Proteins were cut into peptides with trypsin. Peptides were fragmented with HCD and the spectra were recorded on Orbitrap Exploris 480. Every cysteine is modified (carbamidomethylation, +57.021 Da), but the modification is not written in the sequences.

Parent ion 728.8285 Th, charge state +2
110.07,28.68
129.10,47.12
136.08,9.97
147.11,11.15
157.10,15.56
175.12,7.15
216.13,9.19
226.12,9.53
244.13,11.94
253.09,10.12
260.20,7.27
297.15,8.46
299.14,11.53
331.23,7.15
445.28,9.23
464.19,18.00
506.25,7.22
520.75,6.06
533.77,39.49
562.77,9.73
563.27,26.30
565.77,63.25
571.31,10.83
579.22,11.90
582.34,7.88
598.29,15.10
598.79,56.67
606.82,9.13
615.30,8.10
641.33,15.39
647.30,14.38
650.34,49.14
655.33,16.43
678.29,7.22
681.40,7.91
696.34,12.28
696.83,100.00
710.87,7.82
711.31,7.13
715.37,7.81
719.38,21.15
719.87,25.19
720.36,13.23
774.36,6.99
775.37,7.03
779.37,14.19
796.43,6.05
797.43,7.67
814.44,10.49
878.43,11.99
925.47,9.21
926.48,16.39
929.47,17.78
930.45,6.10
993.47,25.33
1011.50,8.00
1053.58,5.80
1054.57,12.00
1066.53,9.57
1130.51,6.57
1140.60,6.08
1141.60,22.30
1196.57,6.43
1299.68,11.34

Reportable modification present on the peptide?
Yes - oxidation on M10.

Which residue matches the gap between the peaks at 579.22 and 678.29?
The residue matching the gap of 99.07 is valine (V), residue mass 99.07.

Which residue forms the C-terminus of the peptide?
Arginine, symbol R.

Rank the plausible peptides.
YYHDVEKEAM(ox)R [confident]

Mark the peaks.
mz,ion
110.07,imm. H
136.08,imm. Y
175.12,y_1
299.14,a_2
464.19,b_3
533.77,y_9-CH4SO(2+)
565.77,y_9(2+)
579.22,b_4
615.30,y_10-CH4SO(2+)
647.30,y_10(2+)
678.29,b_5
696.83,prec-CH4SO(2+)
715.37,y_6-CH4SO
779.37,y_6
814.44,y_7-CH4SO
878.43,y_7
929.47,y_8-CH4SO
993.47,y_8
1066.53,y_9-CH4SO
Likely interfering peptide: GVSASKEDVHNAIK (2+), giving y_1 147.11, b_2 157.10, b_3 244.13, y_2 260.20, y_3 331.23, y_4 445.28, y_6 681.40, b_8 774.36, y_7 796.43, y_10 1140.60